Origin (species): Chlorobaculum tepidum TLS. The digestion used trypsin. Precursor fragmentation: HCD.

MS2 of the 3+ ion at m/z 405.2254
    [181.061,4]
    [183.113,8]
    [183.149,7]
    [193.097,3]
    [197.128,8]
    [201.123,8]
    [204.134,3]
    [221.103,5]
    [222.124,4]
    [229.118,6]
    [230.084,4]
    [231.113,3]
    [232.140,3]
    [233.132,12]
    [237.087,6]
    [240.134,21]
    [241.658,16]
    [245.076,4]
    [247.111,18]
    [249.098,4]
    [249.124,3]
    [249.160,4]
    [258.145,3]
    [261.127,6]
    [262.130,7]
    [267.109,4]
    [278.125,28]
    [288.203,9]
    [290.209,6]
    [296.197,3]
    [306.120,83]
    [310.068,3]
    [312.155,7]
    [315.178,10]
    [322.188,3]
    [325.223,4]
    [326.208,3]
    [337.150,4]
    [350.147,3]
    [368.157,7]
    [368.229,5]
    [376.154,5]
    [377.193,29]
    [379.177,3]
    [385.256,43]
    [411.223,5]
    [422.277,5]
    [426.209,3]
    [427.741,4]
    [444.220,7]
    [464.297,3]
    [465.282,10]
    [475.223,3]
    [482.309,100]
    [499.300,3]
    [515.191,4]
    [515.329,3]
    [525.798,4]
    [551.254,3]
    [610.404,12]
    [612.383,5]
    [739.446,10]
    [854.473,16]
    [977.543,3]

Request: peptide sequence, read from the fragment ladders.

The neutral mass of the precursor (m/z 405.2254, 3+) is 1212.654 Da.

y ladder, starting at 19.018 for water plus a proton, read from the C-terminus:
y2 288.203: +269.185 = a gap that fits L/I + R (order open)
y3 385.256: +97.053 = P
y4 482.309: +97.053 = P
y5 610.404: +128.095 = K
y6 739.446: +129.042 = E
y7 854.473: +115.027 = D
Beyond the last y ion, up to the whole peptide (MH+): 359.19 = residues not identified by this step

The b ions, taken from the N-terminus, build up from a proton (1.007):
b2 247.111: +246.104 = a gap that fits M(+15.99) + V (order open)
b4 475.223: +228.112 = a gap that fits D + L/I, or E + V, or M + P (order open)

Given the precursor mass, the b ion at 247.111 and the y ion at 854.473 break bonds that are 113.08 apart: L/I

Together the steps give {246.104}LDEKPP{269.185}, with each open stretch written as its mass. Each L may be isoleucine.

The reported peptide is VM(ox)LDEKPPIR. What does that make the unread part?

246.104 = VM(ox) (calculated 246.104)
269.185 = IR (calculated 269.185)
Calculated mass 1212.654 Da; observed 1212.654 Da.

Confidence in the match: secure
Peak identities:
* 288.20 = y2
* 385.26 = y3
* 482.31 = y4
* 241.66 = y4(2+)
* 610.40 = y5
* 739.45 = y6
* 854.47 = y7
* 427.74 = y7(2+)
* 247.11 = b2
* 475.22 = b4
* 368.23 = y3-NH3
* 464.30 = y4-H2O
* 465.28 = y4-NH3
* 183.11 = b2-CH4SO
* 296.20 = b3-CH4SO
* 411.22 = b4-CH4SO
* 376.15 = int(M(ox)LD)